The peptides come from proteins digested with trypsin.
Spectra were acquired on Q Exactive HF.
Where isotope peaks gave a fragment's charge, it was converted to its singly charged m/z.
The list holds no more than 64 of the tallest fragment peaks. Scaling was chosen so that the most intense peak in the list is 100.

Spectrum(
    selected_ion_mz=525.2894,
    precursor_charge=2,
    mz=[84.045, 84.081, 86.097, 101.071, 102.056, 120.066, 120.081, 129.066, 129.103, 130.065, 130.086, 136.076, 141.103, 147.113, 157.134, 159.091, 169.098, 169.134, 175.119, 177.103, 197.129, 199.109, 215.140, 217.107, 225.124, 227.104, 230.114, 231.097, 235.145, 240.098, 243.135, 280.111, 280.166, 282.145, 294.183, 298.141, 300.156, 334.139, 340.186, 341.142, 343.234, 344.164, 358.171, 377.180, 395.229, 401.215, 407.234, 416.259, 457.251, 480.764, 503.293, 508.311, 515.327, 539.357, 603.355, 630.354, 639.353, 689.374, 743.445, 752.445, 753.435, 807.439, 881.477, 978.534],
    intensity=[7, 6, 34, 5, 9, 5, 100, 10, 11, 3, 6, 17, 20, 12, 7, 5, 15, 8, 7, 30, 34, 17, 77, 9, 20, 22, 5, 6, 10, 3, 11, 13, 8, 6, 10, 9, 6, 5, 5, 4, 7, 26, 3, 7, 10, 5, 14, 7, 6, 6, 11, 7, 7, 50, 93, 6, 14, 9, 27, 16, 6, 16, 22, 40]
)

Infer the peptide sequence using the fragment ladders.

The neutral mass calculated from the precursor m/z 525.2894 and charge 2+ is 1048.564 Da.

y series read C-terminus first; origin at water plus a proton (19.018):
y1 147.113: +128.095 = K
y2 294.183: +147.070 = F
y3 395.229: +101.046 = T
y4 508.311: +113.082 = L/I
y5 639.353: +131.042 = M
y6 752.445: +113.092 = L/I
y7 881.477: +129.032 = E
y8 978.534: +97.057 = P
From the end of the y ladder to the whole peptide (MH+): 71.04 = A

b series from the N-terminal end, starting value H+ (1.007):
b2 169.098: +168.091 = a gap that may be A + P (this step gives no order)
b3 298.141: +129.043 = E

Assigned peptide APEIMLTFK, theoretical mass 1048.563 Da. Caveat: nothing in these steps tells L from I.

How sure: 99%
Marked peaks: [(84.05, "imm. E-H2O"), (84.08, "imm. K-NH3"), (86.10, "imm. L/I"), (102.06, "imm. E"), (120.08, "imm. F"), (129.10, "y1-H2O"), (130.09, "y1-NH3"), (141.10, "a2"), (147.11, "y1"), (169.10, "b2"), (294.18, "y2"), (298.14, "b3"), (340.19, "internal PEI"), (395.23, "y3"), (480.76, "y8-H2O++"), (508.31, "y4"), (639.35, "y5"), (752.45, "y6"), (881.48, "y7"), (978.53, "y8")]